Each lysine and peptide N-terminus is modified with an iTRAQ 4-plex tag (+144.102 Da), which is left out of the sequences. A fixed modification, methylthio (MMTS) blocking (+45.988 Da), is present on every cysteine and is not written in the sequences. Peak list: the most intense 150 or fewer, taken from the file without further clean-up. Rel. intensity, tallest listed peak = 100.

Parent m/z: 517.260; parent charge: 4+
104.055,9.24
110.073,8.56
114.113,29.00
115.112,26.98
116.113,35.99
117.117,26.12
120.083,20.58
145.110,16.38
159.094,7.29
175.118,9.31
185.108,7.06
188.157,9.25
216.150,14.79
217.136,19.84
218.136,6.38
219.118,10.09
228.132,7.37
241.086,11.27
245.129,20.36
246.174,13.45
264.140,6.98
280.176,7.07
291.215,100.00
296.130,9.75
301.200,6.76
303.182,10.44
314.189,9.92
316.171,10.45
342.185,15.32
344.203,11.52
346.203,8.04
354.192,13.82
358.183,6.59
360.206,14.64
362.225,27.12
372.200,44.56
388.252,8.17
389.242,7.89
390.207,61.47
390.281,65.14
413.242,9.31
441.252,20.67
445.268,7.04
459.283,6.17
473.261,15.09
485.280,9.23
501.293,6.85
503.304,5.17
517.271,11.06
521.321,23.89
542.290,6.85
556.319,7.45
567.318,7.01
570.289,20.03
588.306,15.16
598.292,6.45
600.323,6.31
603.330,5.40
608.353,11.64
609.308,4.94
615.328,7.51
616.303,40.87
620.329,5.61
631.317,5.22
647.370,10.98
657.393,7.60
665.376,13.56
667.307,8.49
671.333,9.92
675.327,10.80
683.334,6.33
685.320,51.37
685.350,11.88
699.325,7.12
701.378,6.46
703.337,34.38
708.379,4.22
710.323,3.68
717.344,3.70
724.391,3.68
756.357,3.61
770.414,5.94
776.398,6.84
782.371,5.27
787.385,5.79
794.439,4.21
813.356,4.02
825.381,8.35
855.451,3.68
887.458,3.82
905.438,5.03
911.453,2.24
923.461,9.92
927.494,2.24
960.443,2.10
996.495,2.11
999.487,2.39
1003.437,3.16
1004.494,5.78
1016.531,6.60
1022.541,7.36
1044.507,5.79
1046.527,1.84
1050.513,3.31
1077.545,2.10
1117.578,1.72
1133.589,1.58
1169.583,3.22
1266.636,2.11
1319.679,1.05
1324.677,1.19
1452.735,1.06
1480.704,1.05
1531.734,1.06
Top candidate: ASSPESPPFVEEGSMVK, 0.99
Formula: C85[13C]6H144N20[15N]2O30S; Calculated mass: 2065.0281 Da; Cleavages seen: 14 of 16; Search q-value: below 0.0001; Protein: Biotin carboxyl carrier protein of acetyl-CoA carboxylase (DN052_07215, A0A2W1KTY7); Residues: 91-107; Residues the ladder does not order: P4-E5
Interpreted peaks:
291.215: y1
390.281: y2
390.207: b3
685.320: b6-H2O
372.200: b3-H2O
616.303: b5
116.113: reporter ion
703.337: b6
114.113: reporter ion
115.112: reporter ion
117.117: reporter ion
521.321: y3
120.083: immonium F
245.129: internal PF
570.289: internal PPFVE
145.110: whole tag
588.306: a5
216.150: b1
665.376: y5
608.353: y4
647.370: y5-H2O
303.182: b2
923.461: y7
104.055: immonium M
1022.541: y8
776.398: y6-H2O
598.292: b5-H2O
1044.507: b9
782.371: b7-H2O
905.438: y7-H2O
717.344: y12-NH3^2+
1169.583: y9
1266.636: y10

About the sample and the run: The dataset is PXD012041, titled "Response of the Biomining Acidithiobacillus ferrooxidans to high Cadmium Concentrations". The sample was sourced from Acidithiobacillus ferrooxidans ATCC 53993. Sample conditions: strain: ATCC 53993; material: cells; itraq mix: control (114), adapted to 100 mM CdSO4 (115), 60 min shock in 75 mM CdSO4 (116). Proteins were cut into peptides with trypsin. Acquisition was done on TripleTOF 5600.